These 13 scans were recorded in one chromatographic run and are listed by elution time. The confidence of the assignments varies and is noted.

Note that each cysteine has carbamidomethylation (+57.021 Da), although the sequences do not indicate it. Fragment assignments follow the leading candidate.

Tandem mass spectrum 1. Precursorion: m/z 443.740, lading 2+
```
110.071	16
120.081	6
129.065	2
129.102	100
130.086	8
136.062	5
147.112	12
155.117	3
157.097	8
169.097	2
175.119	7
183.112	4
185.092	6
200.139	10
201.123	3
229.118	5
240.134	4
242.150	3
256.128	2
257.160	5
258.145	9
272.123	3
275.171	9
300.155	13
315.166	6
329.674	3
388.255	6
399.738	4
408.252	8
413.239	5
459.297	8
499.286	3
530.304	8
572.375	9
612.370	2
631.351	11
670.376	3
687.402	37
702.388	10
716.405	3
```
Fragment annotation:
- 175.119: y1 +R
- 530.304: y5
- 631.351: y6 +T
- 702.388: y7 +A
- 185.092: b2 +SP
- 256.128: b3 +A
- 157.097: a2
Peptide candidates:
#1 SPATAGVQR, 90%
Mods: none
Calculated mass: 885.4668 Da
Precursor neutral mass: 885.465 Da
Residues the ladder does not order: S1-P2, A5-Q8
Likely co-fragmented peptide: AKDLALQK [z=2] - y1 147.112, b2 200.139, y2 275.171, b3 315.166, y3 388.255, b5 499.286, y5 572.375, b6 612.370, y6 687.402

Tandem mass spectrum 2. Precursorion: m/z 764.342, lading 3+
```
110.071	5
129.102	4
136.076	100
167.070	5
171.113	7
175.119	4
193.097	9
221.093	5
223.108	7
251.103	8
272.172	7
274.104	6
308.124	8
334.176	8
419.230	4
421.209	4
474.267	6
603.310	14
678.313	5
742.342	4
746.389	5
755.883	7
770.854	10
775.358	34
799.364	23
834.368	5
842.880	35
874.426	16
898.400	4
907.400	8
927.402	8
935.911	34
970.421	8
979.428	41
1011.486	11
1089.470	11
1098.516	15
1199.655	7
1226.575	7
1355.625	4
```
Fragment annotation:
- 175.119: y1 +R
- 272.172: y2 +P
- 474.267: y4 +TT
- 603.310: y5 +E
- 775.358: y7 +GD
- 874.426: y8 +V
- 1011.486: y9 +H
- 1098.516: y10 +S
- 1226.575: y11 +Q
- 1355.625: y12 +E
- 678.313: y12++
- 742.342: y13++ +Q
- 770.854: y14++ +G
- 799.364: y15++ +G
- 842.880: y16++ +S
- 907.400: y17++ +E
- 935.911: y18++ +G
- 979.428: y19++ +S
- 1089.470: y21++ +GY
- 171.113: b2 +LG
- 334.176: b3 +Y
- 421.209: b4 +S
- 834.368: y16-NH3++
- 898.400: y17-H2O++
- 927.402: y18-NH3++
- 970.421: y19-H2O++
- 193.097: internal-GY-CO
- 221.093: internal-GY
- 223.108: internal-YS-CO
- 251.103: internal-YS
- 274.104: internal-SGE
- 308.124: internal-GYS
- 110.071: Imm-H
- 136.076: Imm-Y
Peptide candidates:
#1 LGYSGESGGQEQSHVGDETTPR, 99%
Mods: none
Calculated mass: 2290.0098 Da
Precursor neutral mass: 2290.004 Da
Residues the ladder does not order: G16-D17

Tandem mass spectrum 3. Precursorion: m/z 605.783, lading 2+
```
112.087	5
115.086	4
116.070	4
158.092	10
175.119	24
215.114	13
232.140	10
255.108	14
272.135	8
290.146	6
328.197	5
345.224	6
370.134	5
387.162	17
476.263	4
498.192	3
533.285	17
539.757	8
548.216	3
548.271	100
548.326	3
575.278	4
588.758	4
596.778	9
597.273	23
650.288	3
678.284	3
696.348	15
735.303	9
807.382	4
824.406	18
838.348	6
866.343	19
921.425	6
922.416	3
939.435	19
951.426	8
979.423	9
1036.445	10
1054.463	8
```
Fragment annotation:
- 175.119: y1 +R
- 232.140: y2 +G
- 345.224: y3 +I
- 476.263: y4 +M
- 533.285: y5 +G
- 696.348: y6 +Y
- 824.406: y7 +Q
- 939.435: y8 +D
- 548.271: y9++ +R
- 272.135: b2 +DR
- 387.162: b3 +D
- 678.284: b5 +QY
- 735.303: b6 +G
- 866.343: b7 +M
- 979.423: b8 +I
- 1036.445: b9 +G
- 158.092: y1-NH3
- 215.114: y2-NH3
- 328.197: y3-NH3
- 807.382: y7-NH3
- 921.425: y8-H2O
- 539.757: y9-NH3++
- 255.108: b2-NH3
- 370.134: b3-NH3
- 498.192: b4-NH3
- 650.288: a5
- 838.348: a7
- 596.778: p-H2O++
- 597.273: p-NH3++
- 112.087: Imm-R-NH3
Peptide candidates:
#1 DRDQYGMIGR, 99%
Mods: none
Calculated mass: 1209.5561 Da
Precursor neutral mass: 1209.551 Da
Residues the ladder does not order: none

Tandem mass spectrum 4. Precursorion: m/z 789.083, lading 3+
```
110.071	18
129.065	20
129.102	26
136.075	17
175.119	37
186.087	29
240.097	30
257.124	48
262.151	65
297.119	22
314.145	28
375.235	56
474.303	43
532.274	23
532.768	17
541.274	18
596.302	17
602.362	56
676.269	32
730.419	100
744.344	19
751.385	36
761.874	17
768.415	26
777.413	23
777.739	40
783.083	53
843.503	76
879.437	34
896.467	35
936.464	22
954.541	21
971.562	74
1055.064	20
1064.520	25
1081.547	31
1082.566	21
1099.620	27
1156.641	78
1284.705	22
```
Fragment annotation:
- 175.119: y1 +R
- 262.151: y2 +S
- 375.235: y3 +I
- 474.303: y4 +V
- 602.362: y5 +Q
- 730.419: y6 +Q
- 843.503: y7 +L
- 971.562: y8 +Q
- 1099.620: y9 +Q
- 1156.641: y10 +G
- 1284.705: y11 +Q
- 1055.064: y18++
- 257.124: b2 +QQ
- 768.415: b6
- 896.467: b7 +Q
- 1081.547: b9 +GQ
- 541.274: b9++
- 761.874: b13++
- 954.541: y8-NH3
- 240.097: b2-NH3
- 751.385: b6-NH3
- 879.437: b7-NH3
- 936.464: b8-NH3
- 1064.520: b9-NH3
- 532.274: b9-H2O++
- 532.768: b9-NH3++
- 596.302: b10-H2O++
- 783.083: p-H2O+++
- 186.087: internal-QG
- 314.145: internal-QQG
Peptide candidates:
#1 QQVRQQQGQQGQQLQQVISR, 99%
Mods: none
Calculated mass: 2364.2371 Da
Precursor neutral mass: 2364.227 Da
Residues the ladder does not order: V3-Q6, G8-Q9

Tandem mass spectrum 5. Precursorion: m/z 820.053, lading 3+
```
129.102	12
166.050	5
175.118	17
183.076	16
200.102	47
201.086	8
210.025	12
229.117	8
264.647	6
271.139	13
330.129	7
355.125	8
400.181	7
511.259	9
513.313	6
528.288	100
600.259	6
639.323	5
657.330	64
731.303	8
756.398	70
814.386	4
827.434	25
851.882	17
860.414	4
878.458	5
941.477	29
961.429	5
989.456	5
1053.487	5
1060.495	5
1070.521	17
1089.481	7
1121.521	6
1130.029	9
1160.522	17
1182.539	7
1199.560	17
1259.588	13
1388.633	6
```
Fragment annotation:
- 175.118: y1 +R
- 528.288: y4 +PQQ
- 264.647: y4++
- 657.330: y5 +E
- 756.398: y6 +V
- 827.434: y7 +A
- 941.477: y8 +N
- 1070.521: y9 +E
- 1199.560: y10 +E
- 1130.029: y20++
- 200.102: b2 +AQ
- 271.139: b3 +A
- 400.181: b4 +E
- 600.259: b6 +EA
- 731.303: b7 +M
- 1089.481: b10 +KTE
- 1160.522: b11 +A
- 1259.588: b12 +V
- 1388.633: b13 +E
- 851.882: b16++ +ENA
- 511.259: y4-NH3
- 639.323: y5-H2O
- 1053.487: y9-NH3
- 1182.539: y10-NH3
- 1121.521: y20-NH3++
- 183.076: b2-NH3
- 201.086: internal-AE
- 229.117: internal-VE
- 330.129: internal-AEE
Peptide candidates:
#1 AQAEEAMKTEAVEENAVEPQQR, 99%
Mods: none
Calculated mass: 2457.1442 Da
Precursor neutral mass: 2457.137 Da
Residues the ladder does not order: A1-Q2, E5-A6, K8-E10, P19-Q21

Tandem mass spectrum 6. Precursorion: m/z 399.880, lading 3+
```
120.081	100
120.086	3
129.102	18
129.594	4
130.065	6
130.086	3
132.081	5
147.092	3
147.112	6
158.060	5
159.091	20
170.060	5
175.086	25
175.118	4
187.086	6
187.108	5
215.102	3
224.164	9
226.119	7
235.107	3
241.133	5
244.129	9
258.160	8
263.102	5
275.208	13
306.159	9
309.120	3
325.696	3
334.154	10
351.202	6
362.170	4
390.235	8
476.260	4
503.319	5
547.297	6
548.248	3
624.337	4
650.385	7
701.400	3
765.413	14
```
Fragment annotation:
- 147.112: y1 +K
- 275.208: y2 +K
- 390.235: y3 +D
- 503.319: y4 +I
- 650.385: y5 +F
- 325.696: y5++
- 765.413: y6 +D
- 334.154: b2 +FW
- 548.248: b4 +VD
- 129.102: y1-H2O
- 130.086: y1-NH3
- 129.594: y2-NH3++
- 187.108: y3-NH3++
- 306.159: a2
- 215.102: internal-VD
- 235.107: internal-DF-CO
- 244.129: internal-DK
- 263.102: internal-DF
- 362.170: internal-VDF
- 120.081: Imm-F
- 159.091: Imm-W
Peptide candidates:
#1 FWVDFIDKK, 99%
Mods: none
Calculated mass: 1196.6230 Da
Precursor neutral mass: 1196.618 Da
Residues the ladder does not order: F1-W2

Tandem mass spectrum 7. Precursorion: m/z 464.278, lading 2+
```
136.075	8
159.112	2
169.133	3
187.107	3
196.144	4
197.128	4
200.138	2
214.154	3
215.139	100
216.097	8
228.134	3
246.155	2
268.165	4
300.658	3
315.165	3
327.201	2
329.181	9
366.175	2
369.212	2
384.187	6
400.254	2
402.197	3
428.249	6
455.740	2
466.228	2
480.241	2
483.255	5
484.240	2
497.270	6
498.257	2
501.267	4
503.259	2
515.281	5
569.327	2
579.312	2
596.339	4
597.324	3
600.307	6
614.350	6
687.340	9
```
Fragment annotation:
- 215.139: y2 +PV
- 187.107: b2 +VS
- 501.267: b5 +VTN
- 614.350: b6 +I
- 197.128: y2-H2O
- 268.165: b3-H2O
- 369.212: b4-H2O
- 483.255: b5-H2O
- 484.240: b5-NH3
- 596.339: b6-H2O
- 597.324: b6-NH3
- 159.112: a2
- 200.138: internal-NI-CO
- 216.097: internal-TN
- 228.134: internal-NI
- 315.165: internal-VTN
- 327.201: internal-NIV
- 329.181: internal-TNI
- 402.197: internal-SVTN
- 428.249: internal-VTNI
Peptide candidates:
#1 VSVTNIVPV, 99%
Mods: none
Calculated mass: 926.5437 Da
Precursor neutral mass: 926.541 Da
Residues the ladder does not order: V1-S2, V3-N5, P8-V9

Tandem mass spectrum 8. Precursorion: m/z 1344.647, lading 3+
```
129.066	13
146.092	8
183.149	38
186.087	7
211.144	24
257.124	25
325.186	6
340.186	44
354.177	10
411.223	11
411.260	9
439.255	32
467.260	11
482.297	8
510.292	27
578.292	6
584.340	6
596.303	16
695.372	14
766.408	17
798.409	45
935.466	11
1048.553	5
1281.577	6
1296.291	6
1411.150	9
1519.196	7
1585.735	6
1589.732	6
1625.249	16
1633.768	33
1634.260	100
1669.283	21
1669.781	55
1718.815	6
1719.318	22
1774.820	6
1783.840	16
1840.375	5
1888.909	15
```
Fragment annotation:
- 798.409: y9
- 935.466: y10 +H
- 1048.553: y11 +L
- 1633.768: y30++
- 1669.283: y31++ +A
- 1718.815: y32++ +V
- 129.066: b2 +AG
- 257.124: b3 +Q
- 354.177: b4 +P
- 467.260: b5 +I
- 596.303: b6 +E
- 695.372: b7 +V
- 766.408: b8 +A
- 186.087: y2-H2O
- 1625.249: y30-NH3++
- 1774.820: y33-NH3++
- 578.292: b6-H2O
- 340.186: internal-PIE
- 439.255: internal-PIEV
- 510.292: internal-PIEVA
- 1634.260: y30++ isotope
- 1669.781: y31++ isotope
- 1719.318: y32++ isotope
Peptide candidates:
#1 AGQPIEVAPSYVFLACNHCSSYFTGQVLHPNGGAVVNA, 90%
Mods: only the fixed ones
Calculated mass: 4030.9094 Da
Precursor neutral mass: 4030.919 Da
Residues the ladder does not order: A1-G2, P9-V27, P30-A38

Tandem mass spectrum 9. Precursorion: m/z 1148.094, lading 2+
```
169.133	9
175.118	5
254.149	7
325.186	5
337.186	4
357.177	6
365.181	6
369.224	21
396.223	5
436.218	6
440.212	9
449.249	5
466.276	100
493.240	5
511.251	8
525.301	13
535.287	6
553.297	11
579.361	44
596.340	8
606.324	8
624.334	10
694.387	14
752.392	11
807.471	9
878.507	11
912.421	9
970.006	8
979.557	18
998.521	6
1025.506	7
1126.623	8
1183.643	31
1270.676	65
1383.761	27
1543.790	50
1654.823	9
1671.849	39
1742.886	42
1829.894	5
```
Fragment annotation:
- 175.118: y1 +R
- 369.224: y3 +PP
- 466.276: y4 +P
- 579.361: y5 +L
- 694.387: y6 +D
- 807.471: y7 +L
- 878.507: y8 +A
- 979.557: y9 +T
- 1126.623: y10 +F
- 1183.643: y11 +G
- 1270.676: y12 +S
- 1383.761: y13 +I
- 1543.790: y14 +C
- 1671.849: y15 +Q
- 1742.886: y16 +A
- 970.006: y18++ +PV
- 998.521: y19++ +G
- 357.177: b4
- 553.297: b6 +PV
- 624.334: b7 +A
- 752.392: b8 +Q
- 912.421: b9 +C
- 1025.506: b10 +I
- 1829.894: b18
- 449.249: y4-NH3
- 1654.823: y15-NH3
- 436.218: b5-H2O
- 535.287: b6-H2O
- 606.324: b7-H2O
- 525.301: a6
- 596.340: a7
- 254.149: internal-GPV
- 325.186: internal-GPVA
- 396.223: internal-PVAQ
Peptide candidates:
#1 IGEGPVAQCISGFTALDLPPPR, 99%
Mods: only the fixed ones
Calculated mass: 2294.1729 Da
Precursor neutral mass: 2294.173 Da
Residues the ladder does not order: I1-E3, P5-V6

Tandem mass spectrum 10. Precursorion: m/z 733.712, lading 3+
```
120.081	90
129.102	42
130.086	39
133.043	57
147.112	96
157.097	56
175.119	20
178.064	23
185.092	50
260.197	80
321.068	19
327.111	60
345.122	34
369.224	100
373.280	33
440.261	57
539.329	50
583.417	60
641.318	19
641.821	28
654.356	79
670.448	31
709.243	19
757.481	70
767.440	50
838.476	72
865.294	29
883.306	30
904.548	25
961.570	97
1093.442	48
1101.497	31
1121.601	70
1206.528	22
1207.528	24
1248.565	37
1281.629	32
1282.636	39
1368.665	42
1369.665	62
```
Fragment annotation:
- 175.119: y1 +R
- 369.224: y3 +PP
- 440.261: y4 +A
- 539.329: y5 +V
- 654.356: y6 +D
- 767.440: y7 +L
- 838.476: y8 +A
- 157.097: b2 +VG
- 1101.497: b12
- 1248.565: b13 +F
- 129.102: a2
- 120.081: Imm-F
- 133.043: Imm-C(cam)
Peptide candidates:
#1 VGEGAAAQCISGFIALDVAPPR, 90%
Mods: only the fixed ones
Calculated mass: 2198.1154 Da
Precursor neutral mass: 2198.114 Da
Residues the ladder does not order: V1-G2, E3-G12

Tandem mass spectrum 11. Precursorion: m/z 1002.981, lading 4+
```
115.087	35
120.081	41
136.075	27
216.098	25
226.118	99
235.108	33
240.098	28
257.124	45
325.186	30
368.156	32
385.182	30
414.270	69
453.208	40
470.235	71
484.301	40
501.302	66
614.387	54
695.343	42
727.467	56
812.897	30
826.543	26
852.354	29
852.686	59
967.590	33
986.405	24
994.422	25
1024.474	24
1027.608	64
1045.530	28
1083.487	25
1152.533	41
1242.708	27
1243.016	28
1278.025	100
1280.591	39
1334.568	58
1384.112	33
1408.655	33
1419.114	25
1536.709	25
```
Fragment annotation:
- 414.270: y4
- 501.302: y5 +S
- 614.387: y6 +I
- 727.467: y7 +I
- 826.543: y8 +V
- 1027.608: y11 +GGS
- 1242.708: y13 +SQ
- 1280.591: b11
- 1278.025: b21++
- 852.354: b21+++
- 1334.568: b22++ +I
- 1384.112: b23++ +V
- 1419.114: b24-NH3++
- 235.108: a2
- 216.098: internal-SQ
- 120.081: Imm-F
- 136.075: Imm-Y
- 852.686: b21+++ isotope
Peptide candidates:
#1 DFPAHVDHLFTDWYDDQHDEAIVSQGGSVIISPLGK, 90%
Mods: none
Calculated mass: 4007.8966 Da
Precursor neutral mass: 4007.895 Da
Residues the ladder does not order: D1-T11, D12-A21, S24-Q25, G26-S28, P33-K36

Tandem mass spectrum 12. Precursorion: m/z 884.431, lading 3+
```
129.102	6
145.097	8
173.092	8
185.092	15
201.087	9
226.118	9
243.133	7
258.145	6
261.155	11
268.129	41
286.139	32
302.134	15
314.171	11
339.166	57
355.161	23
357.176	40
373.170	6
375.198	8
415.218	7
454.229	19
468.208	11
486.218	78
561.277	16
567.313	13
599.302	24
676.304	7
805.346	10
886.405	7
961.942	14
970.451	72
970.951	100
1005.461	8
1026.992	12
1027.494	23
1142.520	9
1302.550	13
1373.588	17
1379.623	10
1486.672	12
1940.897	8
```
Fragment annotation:
- 261.155: y2 +NK
- 375.198: y3 +N
- 561.277: y4 +W
- 676.304: y5 +D
- 805.346: y6 +E
- 1005.461: y8 +TV
- 1142.520: y9 +H
- 1302.550: y10 +C
- 1373.588: y11 +A
- 1486.672: y12 +I
- 886.405: y15++ +GEV
- 970.451: y17++ +PA
- 1026.992: y18++ +I
- 185.092: b2 +[Acetyl]-AA
- 286.139: b3 +T
- 357.176: b4 +A
- 486.218: b5 +E
- 599.302: b6 +L
- 129.102: y1-H2O
- 961.942: y17-NH3++
- 268.129: b3-H2O
- 339.166: b4-H2O
- 468.208: b5-H2O
- 258.145: a3
- 145.097: internal-AT-CO
- 173.092: internal-AT
- 201.087: internal-AE
- 226.118: internal-PAG
- 243.133: internal-EL
- 302.134: internal-TAE
- 314.171: internal-AEL
- 355.161: internal-PAGE
- 373.170: internal-ATAE
- 415.218: internal-TAEL
- 454.229: internal-PAGEV
- 567.313: internal-PAGEVI
- 970.951: y17++ isotope
- 1027.494: y18++ isotope
Peptide candidates:
#1 [Acetyl]-AATAELIPAGEVIACHTVEDWNNK, 99%
Mods: acetylation on the N-terminus
Calculated mass: 2650.2697 Da
Precursor neutral mass: 2650.271 Da
Residues the ladder does not order: A1-A2, P8-A9, G10-V12, T17-V18, N23-K24

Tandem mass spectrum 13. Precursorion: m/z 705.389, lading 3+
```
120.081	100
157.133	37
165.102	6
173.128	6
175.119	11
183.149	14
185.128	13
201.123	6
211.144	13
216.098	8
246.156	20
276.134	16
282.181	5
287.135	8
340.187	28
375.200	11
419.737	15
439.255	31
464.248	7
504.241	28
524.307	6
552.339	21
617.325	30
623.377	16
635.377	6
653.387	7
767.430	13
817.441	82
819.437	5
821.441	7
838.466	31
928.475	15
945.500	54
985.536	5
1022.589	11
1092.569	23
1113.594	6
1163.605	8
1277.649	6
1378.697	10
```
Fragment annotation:
- 175.119: y1 +R
- 246.156: y2 +A
- 375.200: y3 +E
- 504.241: y4 +E
- 617.325: y5 +L
- 817.441: y7 +IS
- 945.500: y8 +Q
- 1092.569: y9 +F
- 1163.605: y10 +A
- 1277.649: y11 +N
- 1378.697: y12 +T
- 185.128: b2 +AL
- 282.181: b3 +P
- 524.307: b5 +LE
- 623.377: b6 +V
- 1022.589: b10
- 928.475: y8-NH3
- 464.248: y8-H2O++
- 157.133: a2
- 173.128: internal-IS-CO
- 183.149: internal-LP-CO
- 201.123: internal-IS
- 211.144: internal-LP
- 216.098: internal-TN
- 276.134: internal-FQ
- 287.135: internal-TNA
- 340.187: internal-PLE
- 439.255: internal-PLEV
- 552.339: internal-PLEVI
- 653.387: internal-PLEVIT
- 120.081: Imm-F
Peptide candidates:
#1 ALPLEVITNAFQISLEEAR, 50%
#2 ALPLEVLTNAFQISLEEAR, 50%
I/L variants: identical fragment masses.
Precursor neutral mass: 2113.145 Da

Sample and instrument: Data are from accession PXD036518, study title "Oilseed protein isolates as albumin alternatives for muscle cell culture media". The study tests bulk oilseed protein isolates from rapeseed, cottonseed and soybean as cheap replacements for recombinant albumin in serum-free media for bovine muscle stem cells. The isolates were characterized by shotgun proteomics to relate their protein composition to their function in culture. The sample: organism: Brassica napus; material: rapeseed protein isolate; extract: alkaline extraction, acid precipitation, soluble at pH 7.2, ultrafiltration 3 kDa. The proteins underwent trypsin digestion. Tandem mass spectra were obtained on Orbitrap Exploris 480 by means of HCD fragmentation.